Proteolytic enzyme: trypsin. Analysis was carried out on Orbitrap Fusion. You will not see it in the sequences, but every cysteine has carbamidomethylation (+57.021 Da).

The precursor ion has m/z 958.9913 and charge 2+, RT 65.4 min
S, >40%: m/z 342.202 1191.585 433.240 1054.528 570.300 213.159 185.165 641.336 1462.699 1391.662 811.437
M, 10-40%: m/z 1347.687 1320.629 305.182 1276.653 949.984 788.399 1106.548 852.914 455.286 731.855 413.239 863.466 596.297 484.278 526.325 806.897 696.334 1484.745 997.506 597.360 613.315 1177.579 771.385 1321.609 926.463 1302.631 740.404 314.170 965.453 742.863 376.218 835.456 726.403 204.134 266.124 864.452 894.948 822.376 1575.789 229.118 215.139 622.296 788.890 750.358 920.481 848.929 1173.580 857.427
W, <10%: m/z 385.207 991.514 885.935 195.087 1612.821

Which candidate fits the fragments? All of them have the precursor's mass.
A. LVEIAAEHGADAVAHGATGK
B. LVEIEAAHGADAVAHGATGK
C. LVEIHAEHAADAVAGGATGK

Best fit: A

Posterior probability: 99%
Peak annotations: [(185.165, "a2"), (195.087, "internal HG"), (204.134, "y2"), (213.159, "b2"), (229.118, "internal VE"), (266.124, "internal HGA"), (305.182, "y3"), (314.170, "internal EIA"), (342.202, "b3"), (376.218, "y4"), (385.207, "internal EIAA"), (413.239, "internal VEIA"), (433.240, "y5"), (455.286, "b4"), (526.325, "b5"), (570.300, "y6"), (596.297, "y13(2+)"), (597.360, "b6"), (641.336, "y7"), (696.334, "y15(2+)"), (726.403, "b7"), (731.855, "y16(2+)"), (740.404, "y8"), (771.385, "b16(2+)"), (788.399, "y17(2+)"), (806.897, "b17(2+)"), (811.437, "y9"), (852.914, "y18(2+)"), (857.427, "b18(2+)"), (863.466, "b8"), (885.935, "b19(2+)"), (920.481, "b9"), (926.463, "y10"), (949.984, "p-18(2+)"), (991.514, "b10"), (997.506, "y11"), (1054.528, "y12"), (1106.548, "b11"), (1173.580, "y13-18"), (1177.579, "b12"), (1191.585, "y13"), (1276.653, "b13"), (1320.629, "y14"), (1347.687, "b14"), (1391.662, "y15"), (1462.699, "y16"), (1484.745, "b15"), (1575.789, "y17"), (1612.821, "b17")]